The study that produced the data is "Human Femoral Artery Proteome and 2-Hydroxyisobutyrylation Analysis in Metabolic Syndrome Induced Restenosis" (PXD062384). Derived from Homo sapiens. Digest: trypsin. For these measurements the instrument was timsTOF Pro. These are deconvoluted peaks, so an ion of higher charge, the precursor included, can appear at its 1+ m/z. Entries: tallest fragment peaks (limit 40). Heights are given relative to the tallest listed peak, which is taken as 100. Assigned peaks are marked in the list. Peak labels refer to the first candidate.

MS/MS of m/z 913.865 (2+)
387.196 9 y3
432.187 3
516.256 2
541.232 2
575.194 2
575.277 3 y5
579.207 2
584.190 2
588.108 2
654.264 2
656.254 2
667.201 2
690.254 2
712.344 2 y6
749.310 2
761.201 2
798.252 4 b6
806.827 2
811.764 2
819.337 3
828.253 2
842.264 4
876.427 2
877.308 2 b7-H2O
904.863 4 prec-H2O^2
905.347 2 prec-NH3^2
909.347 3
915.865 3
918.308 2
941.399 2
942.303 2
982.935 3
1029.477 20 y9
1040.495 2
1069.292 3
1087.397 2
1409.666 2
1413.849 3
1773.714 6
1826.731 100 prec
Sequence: YQC[+57.0215]AC[+57.0215]N[+0.9840]PGYHSTPDR
Match confidence: very weak, 30%
Next best: YQ[+0.9840]C[+57.0215]AC[+57.0215]NPGYHSTPDR (very weak, 30%); another sequence or form (weak, 40%)
Positional isomers that this scan does not fully resolve.
Neutral mass: 1825.715 Da